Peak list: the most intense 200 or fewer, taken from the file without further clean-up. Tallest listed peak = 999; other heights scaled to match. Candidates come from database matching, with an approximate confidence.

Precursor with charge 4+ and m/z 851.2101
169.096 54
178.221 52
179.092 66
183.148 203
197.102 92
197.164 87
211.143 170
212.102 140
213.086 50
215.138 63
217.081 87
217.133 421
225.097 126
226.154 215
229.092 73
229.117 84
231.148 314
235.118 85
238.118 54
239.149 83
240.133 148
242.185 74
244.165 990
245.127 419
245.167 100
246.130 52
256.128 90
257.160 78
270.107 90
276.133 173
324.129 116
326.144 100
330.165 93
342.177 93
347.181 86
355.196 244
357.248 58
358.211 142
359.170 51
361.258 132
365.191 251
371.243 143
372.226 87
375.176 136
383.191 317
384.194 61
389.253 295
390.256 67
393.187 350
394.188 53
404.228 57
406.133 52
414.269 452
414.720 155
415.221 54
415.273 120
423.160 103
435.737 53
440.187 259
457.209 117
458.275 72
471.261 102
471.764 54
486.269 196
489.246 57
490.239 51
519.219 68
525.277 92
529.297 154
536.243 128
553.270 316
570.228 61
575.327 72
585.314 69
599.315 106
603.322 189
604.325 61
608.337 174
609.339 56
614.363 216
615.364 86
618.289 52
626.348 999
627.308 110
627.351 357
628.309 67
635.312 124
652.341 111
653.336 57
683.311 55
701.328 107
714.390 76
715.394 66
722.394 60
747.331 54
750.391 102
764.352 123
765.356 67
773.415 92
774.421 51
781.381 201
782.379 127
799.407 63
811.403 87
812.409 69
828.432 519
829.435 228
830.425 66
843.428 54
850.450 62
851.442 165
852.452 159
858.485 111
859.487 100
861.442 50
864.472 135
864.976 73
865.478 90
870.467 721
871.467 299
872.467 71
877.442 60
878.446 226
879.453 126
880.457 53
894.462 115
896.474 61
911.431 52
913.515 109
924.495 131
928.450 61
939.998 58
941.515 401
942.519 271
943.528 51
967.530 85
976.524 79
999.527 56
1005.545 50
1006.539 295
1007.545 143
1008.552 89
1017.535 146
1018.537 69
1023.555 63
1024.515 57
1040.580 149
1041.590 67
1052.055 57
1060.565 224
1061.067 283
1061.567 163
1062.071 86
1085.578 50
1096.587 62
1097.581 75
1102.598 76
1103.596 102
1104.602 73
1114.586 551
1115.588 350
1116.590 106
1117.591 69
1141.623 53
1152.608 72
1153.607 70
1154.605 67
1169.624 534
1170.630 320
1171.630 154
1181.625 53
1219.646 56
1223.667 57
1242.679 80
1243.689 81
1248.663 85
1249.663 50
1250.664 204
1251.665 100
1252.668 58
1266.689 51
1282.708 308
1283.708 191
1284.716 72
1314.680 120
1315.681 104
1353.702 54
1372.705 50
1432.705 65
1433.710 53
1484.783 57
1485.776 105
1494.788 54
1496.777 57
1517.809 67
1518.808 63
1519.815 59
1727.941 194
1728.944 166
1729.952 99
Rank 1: KIFPNNNLVEIPASHPIFQKPFPFPN[Deamidated]GLPK (prob. 0.99)
Modified residues: deamidation on N26; Molecular formula: C164H245N39O40; Calculated mass: 3400.8336 Da; Mass error: -6.6 ppm; Intensity explained: 71%; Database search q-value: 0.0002; Protein match: DUF4159 domain-containing protein (Fjoh_4595, A5FB29); Species: Flavobacterium johnsoniae; Neutral mass: 3400.811 Da; Order taken from the database: K1-I2, P4-N6, P12-A13, S14-H15, P16-I17, F18-Q19, P29-K30
Assigned peaks: PA internal 169.096 | IP-CO internal 183.148 | SH-CO internal 197.102 | IP internal 211.143 | PN internal 212.102 | PN[Deamidated] internal 213.086 | FP-CO internal 217.133 | SH internal 225.097 | y2-H2O 226.154 | NN internal 229.092 | VE internal 229.117 | HP internal 235.118 | PAS-H2O internal 238.118 | b2 242.185 | y2 244.165 | FP internal 245.127 | y2 isotope 245.167 | FP internal isotope 246.130 | PAS internal 256.128 | QK internal 257.160 | PN[Deamidated]G internal 270.107 | FQ internal 276.133 | PNN internal 326.144 | NNL internal 342.177 | y3 357.248 | IFP internal 358.211 | FPN internal 359.170 | a3 361.258 | b3-H2O 371.243 | b3-NH3 372.226 | PN[Deamidated]GL internal 383.191 | PN[Deamidated]GL internal isotope 384.194 | b3 389.253 | b3 isotope 390.256 | PASH internal 393.187 | PASH internal isotope 394.188 | FQK internal 404.228 | y4 414.269 | b7++ 414.720 | b7++ isotope 415.221 | y4 isotope 415.273 | y8++ 435.737 | PNNN internal 440.187 | PFPN[Deamidated] internal 457.209 | b8++ 471.261 | b8++ isotope 471.764 | PIFQ internal 486.269 | PFPF internal 489.246 | PASHP internal 490.239 | y5 529.297 | PNNNL internal 553.270 | b10++ 585.314 | PASHPI internal 603.322 | PASHPI internal isotope 604.325 | PIFQK internal 614.363 | PIFQK internal isotope 615.364 | y6 626.348 | PFPN[Deamidated]GL internal 627.308 | y6 isotope 627.351 | PFPN[Deamidated]GL internal isotope 628.309 | PNNNLV internal 652.341 | PFPFPN[Deamidated] internal 701.328 | b6 714.390 | b6 isotope 715.394 | y7 773.415 | y7 isotope 774.421 | b7-NH3 811.403 | b7-NH3 isotope 812.409 | b7 828.432 | b7 isotope 829.435 | y15++ 864.472 | y15++ isotope 864.976 | y15++ 2nd isotope 865.478 | y8 870.467 | y8 isotope 871.467 | y8 2nd isotope 872.467 | a8 913.515 | b8-NH3 924.495 | b8 941.515 | b8 isotope 942.519 | b8 2nd isotope 943.528 | y17++ 976.524 | y9 1017.535 | y9 isotope 1018.537 | b9-NH3 1023.555 | b9 1040.580 | b9 isotope 1041.590 | y19-NH3++ 1052.055 | y19++ 1060.565 | y19++ isotope 1061.067 | y19++ 2nd isotope 1061.567 | y19++ 3rd isotope 1062.071 | y10 1114.586 | y10 isotope 1115.588 | y10 2nd isotope 1116.590 | y10 3rd isotope 1117.591 | a10 1141.623 | b10-NH3 1152.608 | b10-NH3 isotope 1153.607 | b10-NH3 2nd isotope 1154.605 | b10 1169.624 | b10 isotope 1170.630 | b10 2nd isotope 1171.630 | y21++ 1181.625 | y11 1242.679 | y11 isotope 1243.689 | b22++ 1266.689 | b11 1282.708 | b11 isotope 1283.708 | b11 2nd isotope 1284.716 | y12-NH3 1353.702 | b26-H2O++ 1485.776 | b26++ 1494.788 | y13 1517.809 | y13 isotope 1518.808 | y13 2nd isotope 1519.815 | y15 1727.941 | y15 isotope 1728.944 | y15 2nd isotope 1729.952

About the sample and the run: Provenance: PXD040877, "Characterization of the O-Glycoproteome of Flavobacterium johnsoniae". The sample was taken from Flavobacterium johnsoniae UW101. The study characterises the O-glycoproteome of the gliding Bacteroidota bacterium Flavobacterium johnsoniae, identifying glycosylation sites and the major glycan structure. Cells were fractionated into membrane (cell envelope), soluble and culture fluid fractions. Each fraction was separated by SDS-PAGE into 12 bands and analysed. Conditions of this sample: strain: UW101; material: soluble fraction; extract: SDS-PAGE gel bands, trypsin digest. The protease used was trypsin. Data were collected on Orbitrap Fusion Lumos.